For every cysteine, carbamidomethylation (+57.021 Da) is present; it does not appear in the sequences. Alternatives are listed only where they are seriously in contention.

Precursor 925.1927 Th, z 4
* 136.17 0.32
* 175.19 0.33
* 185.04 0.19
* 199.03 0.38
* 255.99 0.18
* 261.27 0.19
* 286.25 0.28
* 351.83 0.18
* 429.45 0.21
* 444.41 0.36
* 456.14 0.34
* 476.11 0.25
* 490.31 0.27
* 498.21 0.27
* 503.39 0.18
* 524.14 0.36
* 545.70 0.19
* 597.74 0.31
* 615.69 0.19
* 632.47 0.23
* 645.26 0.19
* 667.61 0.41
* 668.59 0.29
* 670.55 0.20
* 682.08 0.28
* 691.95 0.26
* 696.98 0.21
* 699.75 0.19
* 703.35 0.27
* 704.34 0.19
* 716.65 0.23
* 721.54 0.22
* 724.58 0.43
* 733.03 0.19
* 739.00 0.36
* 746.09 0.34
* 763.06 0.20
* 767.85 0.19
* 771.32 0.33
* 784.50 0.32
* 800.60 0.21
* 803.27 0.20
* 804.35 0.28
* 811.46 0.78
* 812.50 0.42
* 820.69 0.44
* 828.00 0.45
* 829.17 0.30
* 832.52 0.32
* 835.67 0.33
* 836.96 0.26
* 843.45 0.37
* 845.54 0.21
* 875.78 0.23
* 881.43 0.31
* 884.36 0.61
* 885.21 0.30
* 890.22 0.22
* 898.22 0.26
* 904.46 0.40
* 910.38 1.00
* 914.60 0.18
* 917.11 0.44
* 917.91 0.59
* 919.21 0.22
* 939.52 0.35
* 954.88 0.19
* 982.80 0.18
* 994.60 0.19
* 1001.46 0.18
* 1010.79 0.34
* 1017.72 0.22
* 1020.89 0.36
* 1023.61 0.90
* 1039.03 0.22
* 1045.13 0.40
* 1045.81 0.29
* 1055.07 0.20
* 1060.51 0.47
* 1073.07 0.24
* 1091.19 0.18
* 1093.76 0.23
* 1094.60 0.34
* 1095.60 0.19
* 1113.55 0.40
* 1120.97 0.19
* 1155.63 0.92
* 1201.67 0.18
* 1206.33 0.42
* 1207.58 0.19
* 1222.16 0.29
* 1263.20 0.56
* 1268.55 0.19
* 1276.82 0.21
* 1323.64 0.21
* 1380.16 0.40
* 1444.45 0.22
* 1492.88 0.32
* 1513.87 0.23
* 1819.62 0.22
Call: FDRVYGQQQ[Deamidated]VMAHQMSISMAQSYAQSGPNPALR (prob. 25%); alternatively FDRVYGQQQVMAHQMSISMAQSYAQSGPNPALR picked at isotope +1 (prob. 15%); alternatively FDRVYGQQQVMAHQ[Deamidated]MSISMAQSYAQSGPNPALR (prob. 15%); alternatively FDRVYGQ[Deamidated]QQVMAHQMSISMAQSYAQSGPNPALR (prob. 10%); alternatively something unlisted (prob. 35%)
Measured neutral mass: 3696.742 Da
Peak identities (top candidate):
136.17	imm Y
175.19	y1
456.14	y4
490.31	a4
498.21	b8++
667.61	y6
724.58	y7
811.46	y8
812.50	y8 iso1
845.54	b14++
939.52	y9 or y18++
954.88	b16++
994.60	b8
1010.79	y10
1045.81	b18-H2O++
1155.63	b20++
1263.20	b22++
1380.16	b24++
1444.45	b25++

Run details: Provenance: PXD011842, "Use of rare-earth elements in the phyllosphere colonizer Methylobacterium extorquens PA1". The sample was taken from Methylorubrum extorquens PA1. Sample conditions: strain: PA1; material: bacterial cells. Digestion: trypsin. Fragment spectra were generated by HCD and measured on Orbitrap Fusion. Fragment m/z values are accurate only to about 0.5.